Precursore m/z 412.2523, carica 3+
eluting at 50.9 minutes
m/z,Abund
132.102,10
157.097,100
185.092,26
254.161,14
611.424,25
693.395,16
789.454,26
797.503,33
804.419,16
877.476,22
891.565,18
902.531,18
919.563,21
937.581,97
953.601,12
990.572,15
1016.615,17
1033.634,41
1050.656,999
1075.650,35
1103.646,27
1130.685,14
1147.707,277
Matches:
* SPPRWPRLLL: high
Mods: none
Share of listed intensity explained: 88%
Cleavages seen: 7 of 9
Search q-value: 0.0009
Organism: Homo sapiens
Precursor neutral mass: 1233.735 Da
Order taken from the database: P6-R7
Matched peaks:
* 132.102 = y1
* 157.097 = a2
* 185.092 = b2
* 254.161 = internal-PR
* 611.424 = y5
* 693.395 = internal-PRWPR
* 797.503 = y6
* 877.476 = b7
* 953.601 = y7
* 1033.634 = y8-NH3
* 1050.656 = y8
* 1075.650 = a9
* 1103.646 = b9
* 1130.685 = y9-NH3
* 1147.707 = y9

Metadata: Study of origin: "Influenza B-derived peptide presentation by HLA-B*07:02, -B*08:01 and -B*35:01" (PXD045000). The sample under study is from Homo sapiens. Was there a digestion step? No, the peptides were measured without protease treatment. The mass spectrometer used for acquisition was Q Exactive.